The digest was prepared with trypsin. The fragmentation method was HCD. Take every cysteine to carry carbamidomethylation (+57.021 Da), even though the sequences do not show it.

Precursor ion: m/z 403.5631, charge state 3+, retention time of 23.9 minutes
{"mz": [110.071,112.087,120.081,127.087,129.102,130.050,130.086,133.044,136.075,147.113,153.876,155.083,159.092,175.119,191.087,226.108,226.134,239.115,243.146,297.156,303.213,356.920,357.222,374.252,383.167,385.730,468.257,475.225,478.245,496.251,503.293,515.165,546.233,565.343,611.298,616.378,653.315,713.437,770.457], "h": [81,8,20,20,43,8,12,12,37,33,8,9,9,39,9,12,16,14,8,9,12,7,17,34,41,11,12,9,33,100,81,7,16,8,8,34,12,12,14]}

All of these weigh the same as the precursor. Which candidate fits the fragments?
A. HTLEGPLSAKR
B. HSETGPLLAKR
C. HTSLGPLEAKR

C
Matched b and y ions stand at 4 for A, 3 for B and 12 for C.

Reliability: secure
Identified fragments: immonium H at 110.071, immonium R-NH3 at 112.087, int. GP-CO at 127.087, int. GP at 155.083, y1 at 175.119, b2 at 239.115, y4-H2O^2 at 243.146, b6^2 at 297.156, y2 at 303.213, y6^2 at 357.222, y3 at 374.252, y7^2 at 385.730, a5 at 468.257, b5-H2O at 478.245, b5 at 496.251, y4 at 503.293, y5 at 616.378, y6 at 713.437, y7 at 770.457